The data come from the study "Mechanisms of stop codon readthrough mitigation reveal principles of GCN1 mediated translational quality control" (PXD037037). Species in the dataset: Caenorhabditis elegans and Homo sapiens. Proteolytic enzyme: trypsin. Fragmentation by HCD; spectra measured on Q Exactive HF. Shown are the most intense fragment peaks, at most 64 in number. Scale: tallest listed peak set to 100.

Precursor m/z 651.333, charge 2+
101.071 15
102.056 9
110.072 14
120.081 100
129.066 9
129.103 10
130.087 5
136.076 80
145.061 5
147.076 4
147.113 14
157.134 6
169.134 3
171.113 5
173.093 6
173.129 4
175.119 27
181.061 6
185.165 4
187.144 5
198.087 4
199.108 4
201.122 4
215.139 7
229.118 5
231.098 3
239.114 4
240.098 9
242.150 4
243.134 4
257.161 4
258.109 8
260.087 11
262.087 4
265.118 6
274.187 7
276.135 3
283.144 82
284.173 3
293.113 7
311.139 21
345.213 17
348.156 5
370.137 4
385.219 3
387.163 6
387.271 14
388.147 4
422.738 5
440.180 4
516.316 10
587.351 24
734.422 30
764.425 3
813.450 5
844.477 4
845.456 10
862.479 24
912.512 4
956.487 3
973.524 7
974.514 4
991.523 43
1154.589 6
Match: FYEQFAEIVR [99%]
Elemental formula: C62H88N14O17 | Monoisotopic mass: 1300.6452 Da | Backbone bonds with an ion: 9 of 9 | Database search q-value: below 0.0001 | Protein: Transmembrane matrix receptor MUP-4 (mup-4, Q21281) | Location: 1419-1428 | Protein's organism: Caenorhabditis elegans | Measured neutral mass: 1300.651 Da | Residues the ladder does not order: none
Ions assigned: imm. Q 101.071, imm. E 102.056, imm. F 120.081, imm. Y 136.076, y(1) 175.119, int. EI-CO 215.139, int. EQ-H2O 240.098, int. EI 243.134, y(2)-NH3 257.161, int. EQ 258.109, int. YE-CO 265.118, y(2) 274.187, int. QF 276.135, a(2) 283.144, int. YE 293.113, b(2) 311.139, int. FAE 348.156, y(3) 387.271, y(7)-H2O++ 422.738, b(3) 440.180, y(4) 516.316, y(5) 587.351, y(6) 734.422, y(7)-NH3 845.456, y(7) 862.479, y(8) 991.523, y(9) 1154.589